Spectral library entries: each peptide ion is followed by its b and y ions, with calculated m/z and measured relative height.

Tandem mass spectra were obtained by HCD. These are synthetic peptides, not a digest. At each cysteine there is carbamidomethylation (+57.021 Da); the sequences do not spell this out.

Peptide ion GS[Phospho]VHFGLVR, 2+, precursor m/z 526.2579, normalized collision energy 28
175.119 12 y1
274.187 3 y2
364.714 100 y6²⁺
387.271 3 y3
414.248 9 y7²⁺
444.293 49 y4
591.361 84 y5
728.420 27 y6

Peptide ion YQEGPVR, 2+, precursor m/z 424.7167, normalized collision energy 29
175.119 12 y1
214.634 3 y4²⁺
274.187 1 y2
292.129 18 b2
343.185 2 y6²⁺
371.240 6 y3
421.172 2 b3
428.262 49 y4
557.304 100 y5
685.363 26 y6

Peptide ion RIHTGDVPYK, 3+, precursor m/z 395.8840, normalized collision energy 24
147.113 15 y1
204.129 13 b3²⁺
254.653 6 b4²⁺
270.192 4 b2
283.164 2 b5²⁺
310.176 5 y2
340.677 24 b6²⁺
390.212 100 b7²⁺
407.229 18 y3
407.251 16 b3
438.738 12 b8²⁺
506.297 7 y4
520.270 2 b9²⁺
621.324 5 y5
678.346 13 y6
680.347 10 b6
779.416 20 b7

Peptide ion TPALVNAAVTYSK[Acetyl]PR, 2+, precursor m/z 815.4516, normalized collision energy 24
199.108 8 b2
270.145 26 b3
272.172 23 y2
383.229 39 b4
442.277 11 y3
482.297 39 b5
529.309 13 y4
596.340 11 b6
667.377 17 b7
692.373 18 y5
716.401 1 y13²⁺
738.414 12 b8
764.928 16 y14²⁺
793.420 59 y6
837.483 16 b9
892.489 43 y7
938.531 6 b10
963.526 56 y8
1034.563 36 y9
1101.594 5 b11
1148.606 100 y10
1188.626 5 b12
1247.674 49 y11
1358.731 6 b13
1360.758 13 y12
1431.795 7 y13

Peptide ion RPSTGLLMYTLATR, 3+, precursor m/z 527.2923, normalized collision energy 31
175.119 10 y1
276.167 8 y2
306.677 3 b6²⁺
347.204 30 y3
362.703 2 y6²⁺
363.219 8 b7²⁺
428.739 5 b8²⁺
460.288 38 y4
499.262 15 b5
510.271 1 b9²⁺
560.795 4 b10²⁺
561.336 70 y5
612.346 66 b6
724.399 72 y6
725.430 100 b7
855.439 33 y7
856.471 59 b8
968.523 4 y8
1019.534 6 b9
1120.582 3 b10